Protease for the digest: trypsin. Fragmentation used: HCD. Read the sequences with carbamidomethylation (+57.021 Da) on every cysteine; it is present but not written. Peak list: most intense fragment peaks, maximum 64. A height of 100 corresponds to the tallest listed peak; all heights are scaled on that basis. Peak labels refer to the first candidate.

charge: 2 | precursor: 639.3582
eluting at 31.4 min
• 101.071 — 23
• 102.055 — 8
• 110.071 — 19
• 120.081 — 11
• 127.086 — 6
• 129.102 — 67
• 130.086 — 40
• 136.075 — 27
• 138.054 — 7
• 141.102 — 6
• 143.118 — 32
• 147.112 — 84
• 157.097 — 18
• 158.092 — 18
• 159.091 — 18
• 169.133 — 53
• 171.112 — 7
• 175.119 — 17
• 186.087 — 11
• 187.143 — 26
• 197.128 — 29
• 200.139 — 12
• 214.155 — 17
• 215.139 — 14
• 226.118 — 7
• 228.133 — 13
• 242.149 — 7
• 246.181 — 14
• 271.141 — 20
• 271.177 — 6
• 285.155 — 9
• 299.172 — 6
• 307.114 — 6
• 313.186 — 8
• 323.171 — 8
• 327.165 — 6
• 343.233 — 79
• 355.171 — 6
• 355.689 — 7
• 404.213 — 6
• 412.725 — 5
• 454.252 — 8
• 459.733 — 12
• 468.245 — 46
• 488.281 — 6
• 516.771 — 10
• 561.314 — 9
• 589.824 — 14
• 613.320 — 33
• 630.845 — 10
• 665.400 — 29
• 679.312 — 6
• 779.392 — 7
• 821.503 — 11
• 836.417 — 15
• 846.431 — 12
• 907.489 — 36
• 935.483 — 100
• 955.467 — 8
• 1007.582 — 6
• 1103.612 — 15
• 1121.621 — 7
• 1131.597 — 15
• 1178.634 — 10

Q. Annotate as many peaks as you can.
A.
147.112: y1 +K
246.181: y2 +V
343.233: y3 +P
665.400: y6 +PPQ
821.503: y7 +R
1007.582: y8 +W
1121.621: y9 +N
561.314: y9²⁺
1178.634: y10 +G
589.824: y10²⁺
157.097: b2 +VG
271.141: b3 +N
613.320: b5 +WR
355.689: b6²⁺ +P
404.213: b7²⁺ +P
935.483: b8 +Q
468.245: b8²⁺
516.771: b9²⁺ +P
1131.597: b10 +V
130.086: y1-NH3
459.733: b8-NH3²⁺
129.102: a2
907.489: a8
1103.612: a10
630.845: prec-NH3²⁺
169.133: internal PV-CO
197.128: internal PV
226.118: internal PQ
323.171: internal PPQ
101.071: immonium Q
159.091: immonium W

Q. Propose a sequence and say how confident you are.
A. VGNWRPPQPVK, 99%

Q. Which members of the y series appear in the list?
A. y1, y2, y3, y6, y7, y8, y9 and y10.

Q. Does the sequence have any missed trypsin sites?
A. Missed cleavages: none.

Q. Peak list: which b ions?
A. b2, b3, b5, b6, b7, b8, b9 and b10.

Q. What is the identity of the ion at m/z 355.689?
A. That peak, m/z 355.689, is b6²⁺: the first 6 residues (VGNWRP), charge 2+.